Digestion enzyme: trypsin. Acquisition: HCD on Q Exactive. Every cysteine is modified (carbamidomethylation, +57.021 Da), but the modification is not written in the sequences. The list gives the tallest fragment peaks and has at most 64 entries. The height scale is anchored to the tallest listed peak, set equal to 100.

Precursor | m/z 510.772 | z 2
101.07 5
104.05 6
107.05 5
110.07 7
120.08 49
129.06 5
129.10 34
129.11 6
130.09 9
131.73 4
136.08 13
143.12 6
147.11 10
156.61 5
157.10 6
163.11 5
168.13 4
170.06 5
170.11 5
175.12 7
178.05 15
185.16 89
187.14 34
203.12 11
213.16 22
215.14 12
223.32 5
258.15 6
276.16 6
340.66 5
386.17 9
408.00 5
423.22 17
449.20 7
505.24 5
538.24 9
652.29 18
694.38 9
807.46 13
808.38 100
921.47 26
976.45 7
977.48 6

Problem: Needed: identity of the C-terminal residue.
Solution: Lysine, i.e. K.

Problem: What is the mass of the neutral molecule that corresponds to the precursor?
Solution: It is 1019.529 Da, since (m/z − 1.00728) × 2 gives that value.

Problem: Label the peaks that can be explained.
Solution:
| m/z | ion |
|---|---|
| 808.38 | y7 |
| 185.16 | a2 |
| 120.08 | immonium F |
| 129.10 | y1-18 |
| 921.47 | y8 |
| 213.16 | b2 |
| 652.29 | y5 |
| 423.22 | y3 |
| 147.11 | y1 |
| 130.09 | y1-17 |
| 386.17 | internal GVND |
| 538.24 | y4 |
| 258.15 | y2-18 |
| 157.10 | internal GV |
| 276.16 | y2 |

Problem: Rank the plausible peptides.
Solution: VLGVNDFEK (prob. 99%)

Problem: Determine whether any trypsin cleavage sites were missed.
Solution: Count: 0.

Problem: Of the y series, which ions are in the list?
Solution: y1, y2, y3, y4, y5, y7 and y8.